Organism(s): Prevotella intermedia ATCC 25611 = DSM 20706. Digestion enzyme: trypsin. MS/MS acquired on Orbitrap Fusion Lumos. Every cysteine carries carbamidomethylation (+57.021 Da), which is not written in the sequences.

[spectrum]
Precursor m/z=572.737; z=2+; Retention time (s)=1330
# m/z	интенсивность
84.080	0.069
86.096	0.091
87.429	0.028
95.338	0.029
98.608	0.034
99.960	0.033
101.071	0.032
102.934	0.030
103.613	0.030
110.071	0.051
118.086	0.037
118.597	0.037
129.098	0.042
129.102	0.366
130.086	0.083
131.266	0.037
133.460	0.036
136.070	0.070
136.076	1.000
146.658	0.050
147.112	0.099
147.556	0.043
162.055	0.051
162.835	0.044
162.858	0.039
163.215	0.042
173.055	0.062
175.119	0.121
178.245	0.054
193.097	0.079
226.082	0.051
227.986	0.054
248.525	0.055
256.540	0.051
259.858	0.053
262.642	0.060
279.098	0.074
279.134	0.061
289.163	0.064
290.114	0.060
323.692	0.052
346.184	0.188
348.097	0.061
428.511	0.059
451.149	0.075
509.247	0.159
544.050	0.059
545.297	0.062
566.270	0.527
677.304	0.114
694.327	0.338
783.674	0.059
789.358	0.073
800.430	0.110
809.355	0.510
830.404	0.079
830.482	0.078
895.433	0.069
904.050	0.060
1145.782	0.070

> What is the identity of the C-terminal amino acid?
Arginine [R].

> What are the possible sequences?
DGYDQGYGNR
Confidence in the match: 99%

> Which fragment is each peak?
immonium Y	136.08
y5	566.27
y7	809.36
y6	694.33
y3	346.18
y4	509.25
y1	175.12
y6-NH3	677.30
b4	451.15
internal YD	279.10
y2	289.16
b2	173.06
immonium Q	101.07

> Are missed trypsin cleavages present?
None.

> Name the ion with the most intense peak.
m/z 136.076, ion immonium Y, the immonium ion of tyrosine.

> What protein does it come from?
Cell envelope biogenesis protein OmpA (CTI18_04755, A0A2G8IB58), residues 188 to 197; the same sequence is also encoded elsewhere (other genes: 1).